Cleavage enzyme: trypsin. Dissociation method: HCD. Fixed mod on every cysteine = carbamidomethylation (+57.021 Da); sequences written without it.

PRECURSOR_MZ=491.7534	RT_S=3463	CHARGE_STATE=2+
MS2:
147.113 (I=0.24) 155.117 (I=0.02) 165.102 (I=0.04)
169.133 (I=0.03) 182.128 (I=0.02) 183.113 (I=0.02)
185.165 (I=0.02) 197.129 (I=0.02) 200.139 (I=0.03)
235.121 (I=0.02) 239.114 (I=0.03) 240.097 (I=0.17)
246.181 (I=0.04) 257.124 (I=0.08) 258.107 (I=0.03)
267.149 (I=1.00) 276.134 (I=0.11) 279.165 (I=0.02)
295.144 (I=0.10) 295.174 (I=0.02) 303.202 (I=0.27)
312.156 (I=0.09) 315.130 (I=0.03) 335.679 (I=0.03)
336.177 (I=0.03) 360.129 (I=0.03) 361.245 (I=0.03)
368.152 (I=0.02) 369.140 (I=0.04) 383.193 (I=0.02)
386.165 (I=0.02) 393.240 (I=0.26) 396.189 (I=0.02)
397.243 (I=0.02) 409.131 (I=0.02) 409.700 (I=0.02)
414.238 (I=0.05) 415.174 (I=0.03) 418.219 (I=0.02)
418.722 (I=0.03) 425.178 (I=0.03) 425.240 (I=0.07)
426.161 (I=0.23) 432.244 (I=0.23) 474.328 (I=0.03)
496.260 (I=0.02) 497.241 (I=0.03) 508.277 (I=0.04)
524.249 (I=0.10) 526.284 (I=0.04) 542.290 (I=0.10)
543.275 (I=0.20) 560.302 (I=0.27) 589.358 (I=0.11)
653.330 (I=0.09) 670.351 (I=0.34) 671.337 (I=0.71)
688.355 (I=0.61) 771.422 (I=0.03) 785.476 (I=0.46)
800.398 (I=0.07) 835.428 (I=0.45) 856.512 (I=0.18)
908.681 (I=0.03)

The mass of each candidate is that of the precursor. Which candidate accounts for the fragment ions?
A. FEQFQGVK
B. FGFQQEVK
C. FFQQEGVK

Candidate C.

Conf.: almost certain, 99%
Fragment assignments: 147.113 is y1 | 246.181 is y2 | 303.202 is y3 | 432.244 is y4 | 560.302 is y5 | 688.355 is y6 | 835.428 is y7 | 418.219 is y7++ | 295.144 is b2 | 414.238 is y4-H2O | 542.290 is y5-H2O | 543.275 is y5-NH3 | 670.351 is y6-H2O | 671.337 is y6-NH3 | 335.679 is y6-H2O++ | 409.700 is y7-NH3++ | 267.149 is a2 | 240.097 is int(QE-H2O) | 257.124 is int(QQ) | 258.107 is int(QE) | 276.134 is int(FQ) | 315.130 is int(QEG) | 386.165 is int(QQE)